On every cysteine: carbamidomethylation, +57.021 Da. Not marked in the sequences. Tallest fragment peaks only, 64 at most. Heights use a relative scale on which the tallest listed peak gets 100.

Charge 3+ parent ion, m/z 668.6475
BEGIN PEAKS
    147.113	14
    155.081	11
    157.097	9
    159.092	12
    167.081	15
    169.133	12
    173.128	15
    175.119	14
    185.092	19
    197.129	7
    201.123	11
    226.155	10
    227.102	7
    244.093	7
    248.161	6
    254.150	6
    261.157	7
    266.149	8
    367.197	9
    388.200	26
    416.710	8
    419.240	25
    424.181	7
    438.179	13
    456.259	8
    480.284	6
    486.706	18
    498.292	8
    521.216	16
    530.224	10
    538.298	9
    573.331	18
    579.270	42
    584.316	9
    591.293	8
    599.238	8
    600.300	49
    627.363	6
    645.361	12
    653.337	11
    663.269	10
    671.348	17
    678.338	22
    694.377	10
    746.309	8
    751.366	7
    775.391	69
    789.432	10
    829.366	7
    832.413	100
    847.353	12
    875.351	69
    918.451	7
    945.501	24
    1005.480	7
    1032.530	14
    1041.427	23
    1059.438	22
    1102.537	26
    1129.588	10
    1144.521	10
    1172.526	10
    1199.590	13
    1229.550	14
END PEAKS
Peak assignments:
155.081,int(GP)
169.133,int(PV-CO)
173.128,int(SL-CO)
175.119,y1
185.092,a2
197.129,int(PV)
201.123,int(SL)
227.102,int(EP)
254.150,int(GPV)
388.200,y6²⁺
416.710,y7²⁺
419.240,y3
438.179,b7²⁺
486.706,b8²⁺
521.216,b9-H2O²⁺
530.224,b9²⁺
579.270,y4
599.238,b5
678.338,y5
746.309,b6
775.391,y6
832.413,y7
847.353,a7
875.351,b7
945.501,y8
1032.530,y9
1041.427,b9-H2O
1059.438,b9
1129.588,y10
1144.521,a10
1172.526,b10
1229.550,b11
Suggested sequence: PDDRDFEPSLGPVCPFR
Match probability: 99%
Monoisotopic mass: 2002.9207 Da
Backbone bonds with an ion: 11 of 16
Protein: Decorin (DCN, P07585)
Protein positions: 41-57
Neutral mass: 2002.921 Da

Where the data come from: The sample derives from Homo sapiens. Recorded for this sample: material: high-grade serous ovarian tumour tissue; clinical group: high-grade serous ovarian cancer. Fragmentation mode: HCD.